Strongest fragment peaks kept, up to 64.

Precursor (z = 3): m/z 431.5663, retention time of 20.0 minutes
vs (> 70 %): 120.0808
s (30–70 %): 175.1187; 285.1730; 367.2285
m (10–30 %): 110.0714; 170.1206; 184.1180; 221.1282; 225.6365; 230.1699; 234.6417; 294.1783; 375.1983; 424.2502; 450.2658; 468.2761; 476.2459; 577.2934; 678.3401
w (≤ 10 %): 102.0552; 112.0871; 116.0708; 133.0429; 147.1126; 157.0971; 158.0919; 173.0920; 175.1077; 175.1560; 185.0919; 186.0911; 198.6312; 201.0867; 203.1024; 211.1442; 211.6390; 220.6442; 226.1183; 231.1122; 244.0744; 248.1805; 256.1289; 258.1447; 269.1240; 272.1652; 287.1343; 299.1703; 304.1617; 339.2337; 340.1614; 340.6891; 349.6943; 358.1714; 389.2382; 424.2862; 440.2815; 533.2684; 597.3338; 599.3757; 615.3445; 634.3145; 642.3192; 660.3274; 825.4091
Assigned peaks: 175.1187 [y1], 304.1617 [y2], 375.1983 [y3], 476.2459 [y4], 577.2934 [y5], 678.3401 [y6], 825.4091 [y7], 367.2285 [b1], 184.1180 [b1 2+], 468.2761 [b2], 234.6417 [b2 2+], 615.3445 [b3], 158.0919 [y1-NH3], 287.1343 [y2-NH3], 358.1714 [y3-NH3], 660.3274 [y6-H2O], 450.2658 [b2-H2O], 225.6365 [b2-H2O 2+], 597.3338 [b3-H2O], 299.1703 [b3-H2O 2+], 349.6943 [b4-H2O 2+], 339.2337 [a1], 440.2815 [a2], 173.0920 [internal-TA], 175.1077 [internal-TT-CO], 185.0919 [internal-TT-H2O], 201.0867 [internal-AE], 203.1024 [internal-TT], 102.0552 [Imm-E], 110.0714 [Imm-H], 112.0871 [Imm-R-NH3], 120.0808 [Imm-F], 230.1699 [whole tag]
Best match: [TMT6plex]-HTFTTTAER (secure, 99%)
Modified residues: a TMT 6/10/11-plex tag on the N-terminus | Chemical formula: C53[13C]4H90N15[15N]O18 | Calculated mass: 1291.6724 Da | Precursor mass error: +3.6 ppm | Intensity explained: 71% | Bond coverage: 8 of 8 | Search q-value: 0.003 | Protein match: Actin-2 (ACT2, Q8ILW9) | Location: 198-206 | Organism: Plasmodium falciparum | Neutral mass: 1291.677 Da | Peptide ends: one end was not made by the enzyme | Residues whose order the peaks leave open: none

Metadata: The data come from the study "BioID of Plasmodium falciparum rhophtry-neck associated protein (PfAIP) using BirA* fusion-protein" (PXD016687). Organism of origin: Plasmodium falciparum. Recorded for this sample: material: schizont-infected erythrocytes; genotype: PfAIP-2xFKBP-GFP with mCherry-FRB-BirA* ligase; extract: streptavidin enrichment of biotinylated proteins; method: TMT labelling, nanoLC-MS/MS Q Exactive Plus, positive DDA; mixed samples: rapalog-treated and untreated. Proteins were proteolysed with trypsin.